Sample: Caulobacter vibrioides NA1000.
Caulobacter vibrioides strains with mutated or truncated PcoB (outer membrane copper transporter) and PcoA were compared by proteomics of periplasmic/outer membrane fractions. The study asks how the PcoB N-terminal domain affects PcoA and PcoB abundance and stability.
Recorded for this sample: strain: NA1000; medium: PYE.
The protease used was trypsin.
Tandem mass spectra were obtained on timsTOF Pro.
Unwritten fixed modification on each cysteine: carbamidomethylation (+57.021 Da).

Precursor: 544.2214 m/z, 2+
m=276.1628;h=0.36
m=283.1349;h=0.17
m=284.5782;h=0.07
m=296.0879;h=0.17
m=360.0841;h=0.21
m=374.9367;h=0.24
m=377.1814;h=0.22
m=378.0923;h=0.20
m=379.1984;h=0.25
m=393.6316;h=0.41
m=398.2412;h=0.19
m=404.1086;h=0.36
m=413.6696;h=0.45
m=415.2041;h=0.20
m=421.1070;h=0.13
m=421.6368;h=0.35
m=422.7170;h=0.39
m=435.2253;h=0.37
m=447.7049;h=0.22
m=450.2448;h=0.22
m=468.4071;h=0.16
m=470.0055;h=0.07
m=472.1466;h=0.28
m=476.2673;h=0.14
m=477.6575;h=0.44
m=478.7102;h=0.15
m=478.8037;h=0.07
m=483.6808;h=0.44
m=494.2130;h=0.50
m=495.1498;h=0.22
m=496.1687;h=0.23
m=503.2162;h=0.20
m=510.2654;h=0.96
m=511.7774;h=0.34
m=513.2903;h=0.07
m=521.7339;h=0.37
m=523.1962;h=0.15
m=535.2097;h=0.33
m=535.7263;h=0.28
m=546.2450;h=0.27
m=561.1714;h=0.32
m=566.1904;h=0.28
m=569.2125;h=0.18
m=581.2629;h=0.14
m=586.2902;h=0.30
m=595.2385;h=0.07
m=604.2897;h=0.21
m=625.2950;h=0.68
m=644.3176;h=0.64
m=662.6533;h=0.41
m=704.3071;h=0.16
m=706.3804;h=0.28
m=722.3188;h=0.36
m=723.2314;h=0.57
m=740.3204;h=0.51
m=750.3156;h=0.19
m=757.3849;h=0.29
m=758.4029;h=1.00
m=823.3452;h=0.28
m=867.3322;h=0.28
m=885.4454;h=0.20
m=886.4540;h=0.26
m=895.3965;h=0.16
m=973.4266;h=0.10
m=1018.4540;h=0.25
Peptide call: EAM(ox)DDYATR [confident, 99%]
Modified residues: oxidation on M3
Molecular formula: C43H66N12O19S
Calculated monoisotopic mass: 1086.4288 Da
Intensity explained: 20%
Cleavages seen: 4 of 8
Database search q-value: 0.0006
From protein: Acetyl-CoA acetyltransferase (CCNA_00938, A0A0H3C4Z7)
Species: Caulobacter vibrioides
Neutral mass: 1086.428 Da
Residues the ladder does not order: E1-M3, Y6-A7, T8-R9
Fragment assignments: y2 (276.16); y4 (510.27); y5 (625.30); y6 (740.32); y6-H2O (722.32); b6-H2O (723.23); p-H2O++ (535.21)